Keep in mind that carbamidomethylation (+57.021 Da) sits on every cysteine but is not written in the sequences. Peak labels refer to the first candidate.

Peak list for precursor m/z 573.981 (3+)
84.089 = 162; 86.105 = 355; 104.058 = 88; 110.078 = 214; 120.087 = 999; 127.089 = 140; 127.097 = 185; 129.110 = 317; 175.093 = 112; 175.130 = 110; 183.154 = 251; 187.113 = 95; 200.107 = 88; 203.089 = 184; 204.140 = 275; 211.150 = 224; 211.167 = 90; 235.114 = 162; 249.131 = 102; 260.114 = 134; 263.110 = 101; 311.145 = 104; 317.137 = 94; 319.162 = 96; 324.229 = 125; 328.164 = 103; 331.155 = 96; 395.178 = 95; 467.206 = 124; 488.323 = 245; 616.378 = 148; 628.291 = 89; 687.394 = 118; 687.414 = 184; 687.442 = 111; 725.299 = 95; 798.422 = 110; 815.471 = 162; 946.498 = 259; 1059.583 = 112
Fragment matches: 488.323 -> y4, 616.378 -> y5, 687.414 -> y6, 815.471 -> y7, 946.498 -> y8, 1059.583 -> y9, 203.089 -> b2, 798.422 -> y7-17, 175.093 -> a2, 324.229 -> PLI internal, 328.164 -> QAQ internal
Top hit: AMFTPLIMQAQLSLR [confident, 99%]
Chemical formula: C77H130N20O20S2 | Backbone bonds with an ion: 7 of 14 | Neutral mass: 1718.921 Da

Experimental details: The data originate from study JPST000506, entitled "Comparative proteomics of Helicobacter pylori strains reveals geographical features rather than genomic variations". Sample conditions: organism: Helicobacter pylori. The enzyme used for digestion was trypsin.